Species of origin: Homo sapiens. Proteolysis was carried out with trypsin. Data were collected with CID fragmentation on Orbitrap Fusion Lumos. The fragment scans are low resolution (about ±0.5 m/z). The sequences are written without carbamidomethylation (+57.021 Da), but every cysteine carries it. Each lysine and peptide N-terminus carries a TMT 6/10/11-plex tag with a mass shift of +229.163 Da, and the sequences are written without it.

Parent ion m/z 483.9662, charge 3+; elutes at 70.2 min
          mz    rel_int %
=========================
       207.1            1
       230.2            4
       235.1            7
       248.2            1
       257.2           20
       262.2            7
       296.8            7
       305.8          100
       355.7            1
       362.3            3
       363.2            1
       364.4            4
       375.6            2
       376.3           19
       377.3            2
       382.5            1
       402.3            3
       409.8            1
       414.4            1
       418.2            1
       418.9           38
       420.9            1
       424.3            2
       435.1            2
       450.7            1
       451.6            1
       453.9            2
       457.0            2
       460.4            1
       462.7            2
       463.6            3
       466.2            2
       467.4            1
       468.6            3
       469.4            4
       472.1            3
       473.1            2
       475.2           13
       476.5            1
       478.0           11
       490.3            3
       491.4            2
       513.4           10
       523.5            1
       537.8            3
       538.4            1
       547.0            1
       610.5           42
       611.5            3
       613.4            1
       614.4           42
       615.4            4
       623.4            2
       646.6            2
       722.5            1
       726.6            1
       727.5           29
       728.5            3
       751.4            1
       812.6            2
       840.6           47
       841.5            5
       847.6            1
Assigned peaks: 376.3: y1 +K; 513.4: y2 +H; 257.2: y2^2; 610.5: y3 +P; 305.8: y3^2; 362.3: y4^2 +L; 418.9: y5^2 +L; 402.3: b2 +TA; 614.4: b4 +PD; 727.5: b5 +L; 364.4: b5^2; 840.6: b6 +L; 469.4: b7^2 +P; 537.8: b8^2 +H; 478.0: p-H2O^3; 377.3: y1+i; 611.5: y3+i; 615.4: b4+i; 728.5: b5+i; 841.5: b6+i
Proposed sequence: TAPDLLPHK (0.99)
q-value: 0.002
Source protein: Receptor-type tyrosine-protein phosphatase F (PTPRF, P10586)
Taxon: Homo sapiens
Measured neutral mass: 1448.877 Da